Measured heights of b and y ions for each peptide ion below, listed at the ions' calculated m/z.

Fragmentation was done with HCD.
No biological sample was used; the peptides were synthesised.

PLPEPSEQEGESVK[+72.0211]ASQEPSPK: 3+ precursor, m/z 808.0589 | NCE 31
• 1579.749 → 50 b(14),
• 1415.701 → 157 y(13),
• 1379.633 → 98 b(13),
• 1280.564 → 116 b(12),
• 1229.637 → 187 y(11),
• 1193.532 → 137 b(11),
• 1142.605 → 65 y(10),
• 1138.532 → 28 b(21)^2+,
• 1064.490 → 96 b(10),
• 1043.537 → 794 y(9),
• 1007.468 → 152 b(9),
• 993.469 → 191 y(18)^2+,
• 933.442 → 51 b(17)^2+,
• 878.425 → 43 b(8),
• 843.421 → 930 y(8),
• 790.378 → 999 b(14)^2+,
• 772.876 → 36 y(14)^2+,
• 772.384 → 822 y(7),
• 750.367 → 107 b(7),
• 685.352 → 146 y(6),
• 679.844 → 352 y(12)^2+,
• 571.806 → 96 y(10)^2+,
• 534.292 → 59 b(5),
• 522.272 → 137 y(9)^2+,
• 437.239 → 270 b(4),
• 428.250 → 688 y(4),
• 343.179 → 34 y(6)^2+,
• 331.198 → 243 y(3),
• 308.197 → 29 b(3),
• 244.166 → 544 y(2),
• 211.144 → 297 b(2),
• 147.113 → 407 y(1)

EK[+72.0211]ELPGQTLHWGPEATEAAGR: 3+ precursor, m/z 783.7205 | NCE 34
• 1680.809 → 33 y(16),
• 1495.729 → 53 y(14),
• 1394.681 → 98 y(13),
• 1281.597 → 426 y(12),
• 1144.538 → 831 y(11),
• 1068.557 → 122 b(9),
• 1010.498 → 98 y(19)^2+,
• 958.459 → 999 y(10),
• 945.977 → 158 y(18)^2+,
• 901.437 → 296 y(9),
• 889.434 → 978 y(17)^2+,
• 840.908 → 108 y(16)^2+,
• 804.385 → 76 y(8),
• 697.844 → 28 y(13)^2+,
• 675.342 → 129 y(7),
• 641.302 → 139 y(12)^2+,
• 604.305 → 61 y(6),
• 572.773 → 30 y(11)^2+,
• 503.257 → 32 y(5),
• 459.209 → 307 b(3),
• 374.215 → 112 y(4),
• 330.166 → 273 b(2),
• 303.178 → 77 y(3),
• 232.140 → 23 y(2),
• 175.119 → 361 y(1)

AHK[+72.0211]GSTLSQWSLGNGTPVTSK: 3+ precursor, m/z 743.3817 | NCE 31
• 1461.733 → 4 y(14),
• 1425.712 → 3 b(13),
• 1374.701 → 20 y(13),
• 1255.607 → 70 b(11),
• 1246.643 → 78 y(12),
• 1168.575 → 119 b(10),
• 1060.563 → 263 y(11),
• 1041.516 → 44 b(20)^2+,
• 982.495 → 448 b(9),
• 973.531 → 378 y(10),
• 947.476 → 20 b(18)^2+,
• 860.447 → 999 y(9),
• 854.437 → 134 b(8),
• 803.426 → 134 y(8),
• 798.892 → 47 b(15)^2+,
• 767.405 → 280 b(7),
• 689.383 → 292 y(7),
• 654.321 → 194 b(6),
• 632.361 → 87 y(6),
• 628.307 → 152 b(11)^2+,
• 584.791 → 90 b(10)^2+,
• 553.273 → 79 b(5),
• 531.314 → 707 y(5),
• 491.751 → 65 b(9)^2+,
• 466.241 → 104 b(4),
• 427.722 → 24 b(8)^2+,
• 409.219 → 139 b(3),
• 384.206 → 63 b(7)^2+,
• 335.193 → 370 y(3),
• 327.664 → 12 b(6)^2+,
• 234.145 → 164 y(2),
• 209.103 → 186 b(2),
• 147.113 → 219 y(1)

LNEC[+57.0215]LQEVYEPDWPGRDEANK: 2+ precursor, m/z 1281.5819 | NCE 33
• 1804.814 → 185 y(15),
• 1675.771 → 160 y(14),
• 1576.703 → 418 y(13),
• 1413.639 → 204 y(12),
• 1284.597 → 999 y(11),
• 1187.544 → 56 y(10),
• 1103.497 → 66 y(18)^2+,
• 1072.517 → 895 y(9),
• 887.393 → 146 b(7),
• 886.438 → 620 y(8),
• 789.385 → 54 y(7),
• 758.350 → 92 b(6),
• 630.292 → 183 b(5),
• 517.208 → 213 b(4),
• 357.177 → 286 b(3),
• 228.134 → 130 b(2),
• 147.113 → 59 y(1)

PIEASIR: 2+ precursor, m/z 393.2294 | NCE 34
• 688.399 → 652 y(6),
• 575.315 → 999 y(5),
• 446.272 → 419 y(4),
• 411.224 → 13 b(4),
• 375.235 → 95 y(3),
• 288.203 → 43 y(2),
• 211.144 → 250 b(2),
• 175.119 → 623 y(1)

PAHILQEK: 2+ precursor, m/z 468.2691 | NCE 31
• 838.478 → 110 y(7),
• 789.425 → 106 b(7),
• 767.441 → 223 y(6),
• 660.383 → 80 b(6),
• 630.382 → 319 y(5),
• 532.324 → 43 b(5),
• 517.298 → 366 y(4),
• 419.743 → 350 y(7)^2+,
• 419.240 → 123 b(4),
• 404.214 → 74 y(3),
• 395.216 → 45 b(7)^2+,
• 384.224 → 999 y(6)^2+,
• 330.695 → 41 b(6)^2+,
• 306.156 → 243 b(3),
• 276.155 → 126 y(2),
• 210.124 → 4 b(4)^2+,
• 169.097 → 142 b(2),
• 147.113 → 420 y(1)

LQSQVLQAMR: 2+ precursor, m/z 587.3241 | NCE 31
• 999.529 → 2 b(9),
• 932.498 → 999 y(8),
• 845.466 → 173 y(7),
• 797.452 → 1 b(7),
• 717.408 → 207 y(6),
• 669.393 → 5 b(6),
• 618.339 → 275 y(5),
• 556.309 → 26 b(5),
• 530.782 → 20 y(9)^2+,
• 505.255 → 149 y(4),
• 457.241 → 34 b(4),
• 423.237 → 6 y(7)^2+,
• 377.197 → 110 y(3),
• 359.207 → 2 y(6)^2+,
• 329.182 → 66 b(3),
• 309.673 → 5 y(5)^2+,
• 306.159 → 29 y(2),
• 242.150 → 469 b(2),
• 175.119 → 186 y(1)

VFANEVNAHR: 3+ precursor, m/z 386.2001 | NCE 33
• 910.449 → 142 y(8),
• 839.412 → 336 y(7),
• 725.369 → 388 y(6),
• 596.326 → 651 y(5),
• 497.258 → 999 y(4),
• 455.728 → 28 y(8)^2+,
• 420.210 → 48 y(7)^2+,
• 383.215 → 290 y(3),
• 363.188 → 33 y(6)^2+,
• 318.181 → 32 b(3),
• 312.178 → 444 y(2),
• 298.667 → 27 y(5)^2+,
• 249.133 → 27 y(4)^2+,
• 247.144 → 131 b(2),
• 175.119 → 706 y(1),
• 156.593 → 11 y(2)^2+

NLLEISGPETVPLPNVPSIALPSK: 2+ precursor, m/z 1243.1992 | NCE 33
• 1903.053 → 63 y(19),
• 1816.021 → 55 y(18),
• 1759.000 → 80 y(17),
• 1661.947 → 7 y(16),
• 1532.905 → 37 y(15),
• 1431.857 → 94 y(14),
• 1363.747 → 6 b(13),
• 1332.789 → 999 y(13),
• 1235.736 → 40 y(12),
• 1153.610 → 36 b(11),
• 1122.652 → 591 y(11),
• 1054.542 → 31 b(10),
• 1025.599 → 15 y(10),
• 953.494 → 11 b(9),
• 911.556 → 73 y(9),
• 824.451 → 11 b(8),
• 812.488 → 784 y(8),
• 727.398 → 32 b(7),
• 716.432 → 10 y(14)^2+,
• 715.435 → 21 y(7),
• 670.377 → 55 b(6),
• 628.403 → 41 y(6),
• 618.372 → 21 y(12)^2+,
• 583.345 → 113 b(5),
• 515.319 → 122 y(5),
• 470.261 → 557 b(4),
• 444.282 → 138 y(4),
• 341.218 → 492 b(3),
• 331.198 → 565 y(3),
• 234.145 → 81 y(2),
• 228.134 → 401 b(2),
• 147.113 → 44 y(1)

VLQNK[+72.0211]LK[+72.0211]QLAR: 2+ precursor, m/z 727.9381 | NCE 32
• 1355.801 → 22 y(10),
• 1280.757 → 12 b(10),
• 1242.716 → 332 y(9),
• 1114.658 → 691 y(8),
• 1000.615 → 251 y(7),
• 968.578 → 6 b(7),
• 800.499 → 911 y(6),
• 768.461 → 42 b(6),
• 687.415 → 999 y(5),
• 678.404 → 11 y(10)^2+,
• 655.377 → 148 b(5),
• 621.862 → 203 y(9)^2+,
• 605.364 → 139 b(9)^2+,
• 557.833 → 35 y(8)^2+,
• 500.811 → 5 y(7)^2+,
• 487.299 → 514 y(4),
• 455.261 → 215 b(4),
• 359.240 → 205 y(3),
• 341.218 → 201 b(3),
• 246.156 → 474 y(2),
• 213.160 → 412 b(2),
• 175.119 → 903 y(1)

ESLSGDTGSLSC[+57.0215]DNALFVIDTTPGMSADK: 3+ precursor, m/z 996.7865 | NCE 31
• 1607.685 → 21 b(16),
• 1494.751 → 34 y(14),
• 1423.564 → 45 b(14),
• 1381.667 → 216 y(13),
• 1309.521 → 33 b(13),
• 1234.598 → 215 y(12),
• 1135.530 → 411 y(11),
• 1034.464 → 35 b(11),
• 1022.446 → 499 y(10),
• 907.419 → 250 y(9),
• 834.348 → 19 b(9),
• 806.371 → 31 y(8),
• 783.398 → 46 y(15)^2+,
• 747.316 → 26 b(8),
• 705.324 → 999 y(7),
• 690.294 → 22 b(7),
• 608.271 → 50 y(6),
• 589.246 → 22 b(6),
• 420.209 → 114 y(4),
• 333.177 → 31 y(3),
• 262.140 → 81 y(2),
• 147.113 → 257 y(1)

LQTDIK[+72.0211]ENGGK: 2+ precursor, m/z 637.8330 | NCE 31
• 1161.575 → 22 y(10),
• 1071.532 → 2 b(9),
• 1033.516 → 999 y(9),
• 932.468 → 326 y(8),
• 900.467 → 7 b(7),
• 817.441 → 215 y(7),
• 704.357 → 436 y(6),
• 581.291 → 33 y(10)^2+,
• 536.269 → 10 b(9)^2+,
• 517.262 → 123 y(9)^2+,
• 507.759 → 1 b(8)^2+,
• 504.241 → 265 y(5),
• 466.738 → 5 y(8)^2+,
• 458.225 → 97 b(4),
• 450.737 → 4 b(7)^2+,
• 409.224 → 71 y(7)^2+,
• 375.199 → 220 y(4),
• 352.682 → 24 y(6)^2+,
• 343.198 → 75 b(3),
• 261.156 → 89 y(3),
• 242.150 → 711 b(2),
• 204.134 → 67 y(2),
• 147.113 → 107 y(1)

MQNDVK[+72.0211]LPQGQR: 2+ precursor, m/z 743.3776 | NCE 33
• 1226.649 → 491 y(10),
• 1112.606 → 191 y(9),
• 997.579 → 228 y(8),
• 898.510 → 761 y(7),
• 698.394 → 430 y(6),
• 613.828 → 28 y(10)^2+,
• 592.292 → 20 b(10)^2+,
• 588.245 → 49 b(5),
• 585.310 → 999 y(5),
• 489.176 → 145 b(4),
• 488.258 → 24 y(4),
• 451.226 → 16 b(7)^2+,
• 374.149 → 52 b(3),
• 360.199 → 61 y(3),
• 303.178 → 13 y(2),
• 260.106 → 244 b(2),
• 175.119 → 132 y(1)

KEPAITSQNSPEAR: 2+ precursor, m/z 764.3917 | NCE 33
• 1399.681 → 140 y(13),
• 1282.627 → 26 b(12),
• 1270.639 → 940 y(12),
• 1173.586 → 178 y(11),
• 1102.549 → 409 y(10),
• 1056.532 → 27 b(10),
• 989.465 → 999 y(9),
• 888.417 → 433 y(8),
• 801.385 → 163 y(7),
• 673.326 → 207 y(6),
• 635.823 → 599 y(12)^2+,
• 559.283 → 104 y(5),
• 551.778 → 18 y(10)^2+,
• 539.319 → 87 b(5),
• 472.251 → 144 y(4),
• 444.712 → 14 y(8)^2+,
• 426.235 → 65 b(4),
• 258.145 → 124 b(2),
• 246.156 → 180 y(2),
• 175.119 → 89 y(1)